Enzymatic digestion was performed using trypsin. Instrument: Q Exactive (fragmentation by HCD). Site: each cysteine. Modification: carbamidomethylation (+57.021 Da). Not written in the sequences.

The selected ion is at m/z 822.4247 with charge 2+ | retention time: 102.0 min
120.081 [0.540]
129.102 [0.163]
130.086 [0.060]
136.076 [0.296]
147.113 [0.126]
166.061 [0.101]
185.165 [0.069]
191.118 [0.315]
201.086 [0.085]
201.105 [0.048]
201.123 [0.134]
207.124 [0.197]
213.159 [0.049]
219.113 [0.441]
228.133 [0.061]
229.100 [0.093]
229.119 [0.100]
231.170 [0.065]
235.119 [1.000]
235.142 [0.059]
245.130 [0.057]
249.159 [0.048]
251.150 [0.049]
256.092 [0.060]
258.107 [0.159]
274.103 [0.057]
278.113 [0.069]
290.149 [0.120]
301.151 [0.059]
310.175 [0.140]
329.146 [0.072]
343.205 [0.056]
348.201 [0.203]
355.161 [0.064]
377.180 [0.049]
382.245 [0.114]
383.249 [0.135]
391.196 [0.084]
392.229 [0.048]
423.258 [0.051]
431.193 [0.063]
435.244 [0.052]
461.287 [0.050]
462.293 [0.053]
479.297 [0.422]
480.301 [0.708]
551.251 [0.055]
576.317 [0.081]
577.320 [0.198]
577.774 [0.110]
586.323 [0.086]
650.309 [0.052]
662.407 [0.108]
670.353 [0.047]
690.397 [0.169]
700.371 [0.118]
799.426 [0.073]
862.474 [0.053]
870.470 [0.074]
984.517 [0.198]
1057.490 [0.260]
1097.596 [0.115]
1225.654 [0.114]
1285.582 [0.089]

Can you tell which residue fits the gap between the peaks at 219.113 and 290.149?
Gap 71.036: alanine (A), residue mass 71.037.

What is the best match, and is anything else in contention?
1. AFAEGAINAVNYIYK (prob. 0.99)

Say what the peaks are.
120.081 is imm F | 129.102 is y1-H2O | 130.086 is y1-NH3 | 136.076 is imm Y | 147.113 is y1 | 191.118 is a2 | 219.113 is b2 | 258.107 is int. AEG | 290.149 is b3 | 310.175 is y2 | 329.146 is int. AEGA | 377.180 is int. VNY | 391.196 is int. NYI | 423.258 is y3 | 586.323 is y4 | 700.371 is y5 | 799.426 is y6 | 870.470 is y7 | 984.517 is y8 | 1097.596 is y9 | 1225.654 is y11

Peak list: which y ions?
y1, y2, y3, y4, y5, y6, y7, y8, y9 and y11.

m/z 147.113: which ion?
The peak at m/z 147.113 is y1: the last residue (K), charge 1+.